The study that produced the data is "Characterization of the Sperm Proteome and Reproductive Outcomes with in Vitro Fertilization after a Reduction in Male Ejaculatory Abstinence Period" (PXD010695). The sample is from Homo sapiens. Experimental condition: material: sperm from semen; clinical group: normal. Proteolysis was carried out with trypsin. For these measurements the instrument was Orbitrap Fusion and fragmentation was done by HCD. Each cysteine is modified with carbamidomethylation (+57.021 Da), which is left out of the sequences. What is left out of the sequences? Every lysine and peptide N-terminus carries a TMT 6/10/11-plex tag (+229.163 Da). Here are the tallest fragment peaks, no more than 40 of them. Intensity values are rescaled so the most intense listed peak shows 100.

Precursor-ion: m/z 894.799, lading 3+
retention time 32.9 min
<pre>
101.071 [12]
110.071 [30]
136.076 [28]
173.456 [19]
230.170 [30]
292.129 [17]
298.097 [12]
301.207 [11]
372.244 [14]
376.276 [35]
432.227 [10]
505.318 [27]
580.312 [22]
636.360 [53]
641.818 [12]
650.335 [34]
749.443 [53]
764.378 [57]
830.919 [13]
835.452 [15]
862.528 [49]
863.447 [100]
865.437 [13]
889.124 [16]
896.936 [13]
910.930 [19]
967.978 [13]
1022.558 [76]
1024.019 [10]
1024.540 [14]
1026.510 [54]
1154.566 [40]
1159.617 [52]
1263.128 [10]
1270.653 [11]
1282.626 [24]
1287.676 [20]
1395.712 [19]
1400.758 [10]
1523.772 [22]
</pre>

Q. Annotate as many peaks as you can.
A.
- 376.28: y1
- 505.32: y2
- 636.36: y3
- 749.44: y4
- 862.53: y5
- 1022.56: y6
- 1159.62: y7
- 580.31: y7^2
- 1287.68: y8
- 1400.76: y9
- 301.21: b1
- 372.24: b2
- 650.34: b4
- 764.38: b5
- 863.45: b6
- 1026.51: b7
- 1154.57: b8
- 1282.63: b9
- 1395.71: b10
- 1523.77: b11
- 830.92: b12^2
- 910.93: b13^2
- 1024.02: b15^2
- 1270.65: y8-NH3
- 835.45: a6
- 889.12: prec-NH3^3
- 292.13: internal YQ
- 298.10: internal HC
- 101.07: immonium Q
- 110.07: immonium H
- 136.08: immonium Y
- 230.17: whole tag

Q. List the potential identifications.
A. AAYDNVYQQLQHCLLMEK (99%)